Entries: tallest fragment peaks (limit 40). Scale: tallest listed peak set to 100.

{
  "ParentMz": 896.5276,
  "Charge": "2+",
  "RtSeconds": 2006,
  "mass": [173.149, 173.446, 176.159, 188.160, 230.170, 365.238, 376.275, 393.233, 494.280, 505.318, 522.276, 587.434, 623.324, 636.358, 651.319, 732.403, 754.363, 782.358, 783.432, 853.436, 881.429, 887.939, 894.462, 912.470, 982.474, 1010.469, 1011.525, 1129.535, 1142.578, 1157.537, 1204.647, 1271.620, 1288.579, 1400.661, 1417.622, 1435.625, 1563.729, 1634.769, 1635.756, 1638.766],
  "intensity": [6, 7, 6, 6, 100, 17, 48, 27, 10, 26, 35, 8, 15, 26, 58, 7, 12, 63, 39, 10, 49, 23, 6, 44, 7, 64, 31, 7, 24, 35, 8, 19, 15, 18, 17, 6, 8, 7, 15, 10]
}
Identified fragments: y1 = 376.275 | whole tag = 230.170
Candidates, best first:
- [TMT6plex]-STDSVASLLDVVK[TMT6plex] (prob. 0.60)
Neutral mass: 1791.041 Da
Likely co-fragmented peptide: [TMT6plex]-YEEMVEFMEK[TMT6plex]/2 at m/z 896.95, with y2 = 505.318 | b2 = 522.276 | y3 = 636.358 | b3 = 651.319 | b4 = 782.358 | y4 = 783.432 | b5 = 881.429 | y5 = 912.470 | b6 = 1010.469 | y7 = 1142.578 | b7 = 1157.537 | y8 = 1271.620 | b8 = 1288.579 | y9 = 1400.661 | b9 = 1417.622

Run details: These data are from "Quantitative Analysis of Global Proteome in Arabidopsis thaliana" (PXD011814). Species: Arabidopsis thaliana. Liquid nitrogen grinding, urea lysis, TCA precipitation, trypsin digestion, TMT 6-plex labelling, high pH RP-HPLC into 18 fractions, nanoLC-MS/MS on Q Exactive with EASY-nLC 1000. Experimental condition: material: seedling. The digesting enzyme was trypsin. Mass spectrometer: Q Exactive. Fragmentation method: HCD.